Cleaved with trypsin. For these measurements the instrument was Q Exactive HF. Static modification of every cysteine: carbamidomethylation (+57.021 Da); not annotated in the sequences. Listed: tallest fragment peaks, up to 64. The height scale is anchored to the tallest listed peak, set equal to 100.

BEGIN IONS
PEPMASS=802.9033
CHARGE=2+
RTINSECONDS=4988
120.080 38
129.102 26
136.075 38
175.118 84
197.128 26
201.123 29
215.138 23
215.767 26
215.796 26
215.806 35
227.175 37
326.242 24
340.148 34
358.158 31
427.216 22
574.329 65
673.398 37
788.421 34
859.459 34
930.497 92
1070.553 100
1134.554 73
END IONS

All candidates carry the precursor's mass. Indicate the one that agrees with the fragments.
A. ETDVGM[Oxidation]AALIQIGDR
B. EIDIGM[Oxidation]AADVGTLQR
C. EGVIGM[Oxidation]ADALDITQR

Choose B, EIDIGM[Oxidation]AADVGTLQR. The counts of b and y ions that match are 1 for A, 8 for B and 1 for C.

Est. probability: 99%
Assignments:
y11-CH4SO	1070.553
y9	930.497
y1	175.118
y11	1134.554
y5	574.329
y6	673.398
y7	788.421
b3-H2O	340.148
y8	859.459
b3	358.158
a2	215.138